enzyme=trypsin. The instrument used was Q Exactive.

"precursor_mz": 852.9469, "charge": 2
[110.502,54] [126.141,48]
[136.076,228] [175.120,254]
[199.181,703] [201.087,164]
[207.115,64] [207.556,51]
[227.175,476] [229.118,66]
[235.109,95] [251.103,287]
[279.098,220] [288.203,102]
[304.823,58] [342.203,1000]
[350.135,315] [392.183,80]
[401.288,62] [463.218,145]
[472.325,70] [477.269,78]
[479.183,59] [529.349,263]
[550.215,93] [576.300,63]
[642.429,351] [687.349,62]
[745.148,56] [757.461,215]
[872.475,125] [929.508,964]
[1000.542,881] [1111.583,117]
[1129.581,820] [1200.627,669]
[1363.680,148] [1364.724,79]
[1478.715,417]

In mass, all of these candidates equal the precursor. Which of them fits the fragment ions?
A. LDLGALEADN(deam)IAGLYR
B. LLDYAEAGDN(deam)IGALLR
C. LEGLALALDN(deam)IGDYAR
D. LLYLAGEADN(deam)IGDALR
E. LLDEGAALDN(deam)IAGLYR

B
Matches (b and y ions) = 4 for A, 17 for B, 1 for C, 4 for D and 5 for E.

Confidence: 0.99
Ions assigned: 136.076 = Imm-Y, 175.120 = y1+, 199.181 = a2+, 201.087 = int(AE), 207.115 = int(YA-CO), 227.175 = b2+, 229.118 = int(LD), 235.109 = int(YA), 251.103 = int(DY-CO), 279.098 = int(DY), 288.203 = y2+, 342.203 = b3+, 350.135 = int(DYA), 392.183 = int(LDY), 401.288 = y3+, 463.218 = int(LDYA), 472.325 = y4+, 529.349 = y5+, 576.300 = b5+, 642.429 = y6+, 757.461 = y7+, 872.475 = y8+, 929.508 = y9+, 1000.542 = y10+, 1111.583 = y11-H2O+, 1129.581 = y11+, 1200.627 = y12+, 1363.680 = y13+, 1478.715 = y14+